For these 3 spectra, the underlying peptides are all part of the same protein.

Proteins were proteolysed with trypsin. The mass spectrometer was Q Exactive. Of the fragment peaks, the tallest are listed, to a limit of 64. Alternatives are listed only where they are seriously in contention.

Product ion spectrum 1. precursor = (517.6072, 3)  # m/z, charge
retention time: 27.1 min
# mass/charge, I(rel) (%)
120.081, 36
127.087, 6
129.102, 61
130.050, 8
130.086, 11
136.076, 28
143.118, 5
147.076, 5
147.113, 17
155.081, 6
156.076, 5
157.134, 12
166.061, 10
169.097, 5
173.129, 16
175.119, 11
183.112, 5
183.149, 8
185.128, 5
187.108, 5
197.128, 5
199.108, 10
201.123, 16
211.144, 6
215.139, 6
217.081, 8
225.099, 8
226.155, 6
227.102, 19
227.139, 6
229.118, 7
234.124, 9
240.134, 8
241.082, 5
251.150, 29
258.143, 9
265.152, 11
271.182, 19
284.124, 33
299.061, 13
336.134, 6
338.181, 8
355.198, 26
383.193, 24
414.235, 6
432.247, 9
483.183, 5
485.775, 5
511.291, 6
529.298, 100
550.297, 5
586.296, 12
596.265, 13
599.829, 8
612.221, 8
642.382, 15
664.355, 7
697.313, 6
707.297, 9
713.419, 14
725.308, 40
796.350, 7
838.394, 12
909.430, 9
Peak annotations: 147.113: y1, 432.247: y4, 529.298: y5, 265.152: y5++, 642.382: y6, 713.419: y7, 251.150: b2, 338.181: b3, 596.265: b5, 725.308: b6, 838.394: b7, 909.430: b8, 129.102: y1-H2O, 130.086: y1-NH3, 414.235: y4-H2O, 511.291: y5-H2O, 707.297: b6-H2O, 697.313: a6, 284.124: internal PEG, 383.193: internal PEGV, 483.183: internal HSEE
Call: IHSEEELAIPEGVK (prob. 99%)

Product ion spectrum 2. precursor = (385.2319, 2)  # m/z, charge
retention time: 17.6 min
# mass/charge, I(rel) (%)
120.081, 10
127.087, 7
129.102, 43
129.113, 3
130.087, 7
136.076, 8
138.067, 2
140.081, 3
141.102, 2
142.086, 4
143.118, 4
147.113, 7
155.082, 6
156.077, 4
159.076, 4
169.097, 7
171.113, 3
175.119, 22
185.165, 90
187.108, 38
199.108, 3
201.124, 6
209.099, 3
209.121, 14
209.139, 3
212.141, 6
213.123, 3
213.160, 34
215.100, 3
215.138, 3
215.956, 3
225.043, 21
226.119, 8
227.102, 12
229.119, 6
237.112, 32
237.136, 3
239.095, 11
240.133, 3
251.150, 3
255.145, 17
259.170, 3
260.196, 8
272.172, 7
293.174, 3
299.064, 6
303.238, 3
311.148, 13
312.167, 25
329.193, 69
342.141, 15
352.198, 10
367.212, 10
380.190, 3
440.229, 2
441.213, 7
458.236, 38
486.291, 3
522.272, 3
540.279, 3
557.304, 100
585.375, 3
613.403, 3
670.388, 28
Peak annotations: 175.119: y1, 272.172: y2, 329.193: y3, 458.236: y4, 557.304: y5, 670.388: y6, 213.160: b2, 255.145: y2-NH3, 312.167: y3-NH3, 440.229: y4-H2O, 441.213: y4-NH3, 540.279: y5-NH3, 185.165: a2, 127.087: internal GP-CO, 155.082: internal GP, 201.124: internal VE-CO, 229.119: internal VE, 129.113: immonium R
Call: VLVEGPR (prob. 99%)

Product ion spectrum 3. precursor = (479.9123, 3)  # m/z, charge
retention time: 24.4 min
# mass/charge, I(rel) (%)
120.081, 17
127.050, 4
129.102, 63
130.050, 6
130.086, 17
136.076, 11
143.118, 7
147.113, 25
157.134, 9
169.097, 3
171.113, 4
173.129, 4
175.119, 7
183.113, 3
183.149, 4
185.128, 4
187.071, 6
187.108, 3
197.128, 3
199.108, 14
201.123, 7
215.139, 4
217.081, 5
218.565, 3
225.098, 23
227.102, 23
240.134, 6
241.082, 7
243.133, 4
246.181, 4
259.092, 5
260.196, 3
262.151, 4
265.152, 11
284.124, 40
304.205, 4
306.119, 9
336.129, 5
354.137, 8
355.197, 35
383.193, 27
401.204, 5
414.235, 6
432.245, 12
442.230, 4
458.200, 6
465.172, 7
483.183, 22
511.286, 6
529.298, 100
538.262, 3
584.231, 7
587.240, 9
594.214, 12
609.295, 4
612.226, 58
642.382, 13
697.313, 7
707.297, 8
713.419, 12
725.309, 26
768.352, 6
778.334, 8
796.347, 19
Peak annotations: 147.113: y1, 246.181: y2, 432.245: y4, 529.298: y5, 265.152: y5++, 642.382: y6, 713.419: y7, 225.098: b2, 354.137: b3, 483.183: b4, 612.226: b5, 725.309: b6, 796.347: b7, 129.102: y1-H2O, 130.086: y1-NH3, 414.235: y4-H2O, 511.286: y5-H2O, 336.129: b3-H2O, 465.172: b4-H2O, 594.214: b5-H2O, 707.297: b6-H2O, 778.334: b7-H2O, 584.231: a5, 697.313: a6, 768.352: a7, 157.134: internal LA-CO, 185.128: internal LA, 187.071: internal EG, 199.108: internal PE-CO, 215.139: internal EL-CO, 217.081: internal SE, 227.102: internal PE, 241.082: internal EE-H2O, 243.133: internal EL, 259.092: internal EE, 284.124: internal PEG, 383.193: internal PEGV
Call: HSEEELAIPEGVK (prob. 99%)

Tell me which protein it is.
Ribosomal protein L6 (AA0117_g6418, A0A177DJV1, Alternaria alternata).

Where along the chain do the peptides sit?
IHSEEELAIPEGVK (4-17), HSEEELAIPEGVK (5-17), VLVEGPR (25-31).

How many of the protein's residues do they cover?
21 out of 193 residues (11%).